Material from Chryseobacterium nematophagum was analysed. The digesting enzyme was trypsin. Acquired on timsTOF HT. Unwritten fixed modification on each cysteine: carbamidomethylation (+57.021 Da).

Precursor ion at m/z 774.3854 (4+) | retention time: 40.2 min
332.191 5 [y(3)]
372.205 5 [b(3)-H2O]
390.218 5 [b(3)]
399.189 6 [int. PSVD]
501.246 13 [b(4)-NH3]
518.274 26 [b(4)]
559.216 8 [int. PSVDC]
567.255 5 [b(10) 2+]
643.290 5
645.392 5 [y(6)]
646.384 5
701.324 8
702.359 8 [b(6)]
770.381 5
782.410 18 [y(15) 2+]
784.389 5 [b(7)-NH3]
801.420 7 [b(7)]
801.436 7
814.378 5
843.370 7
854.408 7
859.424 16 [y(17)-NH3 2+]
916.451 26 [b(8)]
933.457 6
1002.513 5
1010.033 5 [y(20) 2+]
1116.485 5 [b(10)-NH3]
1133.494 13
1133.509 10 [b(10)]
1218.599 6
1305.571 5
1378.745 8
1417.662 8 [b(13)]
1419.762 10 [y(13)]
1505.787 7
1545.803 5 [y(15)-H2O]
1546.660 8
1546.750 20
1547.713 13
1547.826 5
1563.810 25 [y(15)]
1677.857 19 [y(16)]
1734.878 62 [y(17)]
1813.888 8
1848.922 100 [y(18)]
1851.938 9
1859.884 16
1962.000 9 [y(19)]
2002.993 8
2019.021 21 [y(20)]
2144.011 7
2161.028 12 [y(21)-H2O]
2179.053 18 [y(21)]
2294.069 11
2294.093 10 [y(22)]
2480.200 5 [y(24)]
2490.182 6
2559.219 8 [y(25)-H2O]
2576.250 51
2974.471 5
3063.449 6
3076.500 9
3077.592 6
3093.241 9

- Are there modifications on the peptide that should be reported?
  No modifications to list.

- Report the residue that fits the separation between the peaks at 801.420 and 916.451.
  It works out to 115.031, which fits aspartate (D) (residue mass 115.027).

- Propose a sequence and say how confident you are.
  NKFQPSVDCGINGNGSGFREDAVTVLNAK (confidence 99%)

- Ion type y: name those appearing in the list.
  y3, y6, y13, y15, y16, y17, y18, y19, y20, y21, y22 and y24.

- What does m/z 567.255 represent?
  m/z 567.255 is b(10) 2+: the first 10 residues (NKFQPSVDCG), charge 2+.

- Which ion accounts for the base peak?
  Ion: y(18). m/z: 1848.922. Corresponds to the last 18 residues (NGNGSGFREDAVTVLNAK), charge 1+.